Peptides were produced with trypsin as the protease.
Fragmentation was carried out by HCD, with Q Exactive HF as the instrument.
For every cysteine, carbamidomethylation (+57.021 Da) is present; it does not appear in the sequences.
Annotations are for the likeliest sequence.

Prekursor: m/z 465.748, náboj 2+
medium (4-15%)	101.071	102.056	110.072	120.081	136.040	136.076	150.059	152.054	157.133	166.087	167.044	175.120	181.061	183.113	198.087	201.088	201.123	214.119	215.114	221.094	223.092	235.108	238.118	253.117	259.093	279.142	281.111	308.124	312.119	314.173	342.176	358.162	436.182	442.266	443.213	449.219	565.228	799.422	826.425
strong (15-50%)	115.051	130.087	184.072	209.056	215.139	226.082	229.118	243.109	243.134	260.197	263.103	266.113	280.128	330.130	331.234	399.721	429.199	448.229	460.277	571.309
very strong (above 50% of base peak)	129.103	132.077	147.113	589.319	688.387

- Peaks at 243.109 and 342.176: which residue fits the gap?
  A residue mass of 99.068, that of valine (V), matches the observed gap of 99.067.

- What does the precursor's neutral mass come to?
  Evaluating 2 × (m/z − 1.00728) gives 929.481 Da.

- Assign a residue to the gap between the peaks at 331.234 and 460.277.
  The spacing comes out at 129.043. That corresponds to glutamate (E), residue mass 129.043.

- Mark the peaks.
  147.113 = y_1; 589.319 = y_5; 688.387 = y_6; 129.103 = y_1-H2O; 243.109 = b_2; 130.087 = y_1-NH3; 226.082 = b_2-NH3; 571.309 = y_5-H2O; 331.234 = y_3; 260.197 = y_2; 330.130 = internal EEA; 460.277 = y_4; 229.118 = internal VE; 399.721 = y_7-H2O^2+; 429.199 = internal VEEA; 102.056 = immonium E; 358.162 = internal VEE; 799.422 = y_7-NH3; 201.088 = internal EA; 442.266 = y_4-H2O; 259.093 = internal EE; 342.176 = b_3; 314.173 = internal EAL; 312.119 = internal EEA-H2O; 101.071 = immonium Q; 215.114 = a_2; 201.123 = internal VE-CO; 443.213 = internal EEAL

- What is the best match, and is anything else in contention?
  NQVEEALK (prob. 0.99)